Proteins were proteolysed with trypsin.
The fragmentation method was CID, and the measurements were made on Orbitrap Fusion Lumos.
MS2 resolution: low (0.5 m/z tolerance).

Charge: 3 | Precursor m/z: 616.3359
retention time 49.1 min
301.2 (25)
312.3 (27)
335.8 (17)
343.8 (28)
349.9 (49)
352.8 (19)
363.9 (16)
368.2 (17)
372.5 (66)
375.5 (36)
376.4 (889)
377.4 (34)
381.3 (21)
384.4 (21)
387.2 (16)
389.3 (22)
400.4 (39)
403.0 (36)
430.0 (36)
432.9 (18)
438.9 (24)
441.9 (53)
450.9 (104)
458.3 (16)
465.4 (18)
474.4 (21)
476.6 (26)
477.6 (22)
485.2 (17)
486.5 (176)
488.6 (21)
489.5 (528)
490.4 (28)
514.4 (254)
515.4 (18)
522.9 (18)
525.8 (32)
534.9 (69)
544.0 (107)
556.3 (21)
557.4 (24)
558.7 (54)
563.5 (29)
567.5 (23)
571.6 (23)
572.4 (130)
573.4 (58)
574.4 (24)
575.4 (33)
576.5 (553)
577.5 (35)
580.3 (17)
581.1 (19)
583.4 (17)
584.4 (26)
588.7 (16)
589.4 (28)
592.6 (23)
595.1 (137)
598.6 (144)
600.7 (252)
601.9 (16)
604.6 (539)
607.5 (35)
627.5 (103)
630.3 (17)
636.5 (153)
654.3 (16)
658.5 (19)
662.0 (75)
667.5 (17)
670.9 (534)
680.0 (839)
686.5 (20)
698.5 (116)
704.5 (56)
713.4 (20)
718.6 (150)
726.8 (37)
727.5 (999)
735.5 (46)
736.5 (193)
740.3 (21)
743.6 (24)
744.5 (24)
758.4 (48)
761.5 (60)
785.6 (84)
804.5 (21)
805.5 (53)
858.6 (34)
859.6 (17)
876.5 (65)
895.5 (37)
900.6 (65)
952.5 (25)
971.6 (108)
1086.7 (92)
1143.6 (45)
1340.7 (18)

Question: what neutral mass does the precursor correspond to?
That works out to 1845.986 Da: (m/z − 1.00728) × 3.

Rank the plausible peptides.
[TMT6plex]-VANPSSDADGQSLK[TMT6plex] [99%]

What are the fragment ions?
y1 376.4 | y1+i 377.4 | b2 400.4 | y6^2 438.9 | b7^2 450.9 | y7^2 474.4 | b8^2 or a3 486.5 | y2 489.5 | y2+i 490.4 | b3 514.4 | b3+i 515.4 | b9^2 544.0 | b10^2 572.4 | y9^2 575.4 | y3 576.5 | y3+i 577.5 | b11-H2O^2 627.5 | b11^2 636.5 | b12-H2O^2 670.9 | b12^2 680.0 | y4-H2O 686.5 | b5 698.5 | y4 704.5 | b13-H2O^2 727.5 | b13^2 736.5 | y5-H2O 743.6 | y5 761.5 | b6 785.6 | y6-H2O 858.6 | y6-H2O+i 859.6 | y6 876.5 | b7 900.6 | b8 971.6 | b9 1086.7 | b10 1143.6

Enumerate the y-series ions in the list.
y1, y2, y3, y4, y5, y6, y7 and y9.

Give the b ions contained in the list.
b2, b3, b5, b6, b7, b8, b9, b10, b11, b12 and b13.

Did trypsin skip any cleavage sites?
Zero.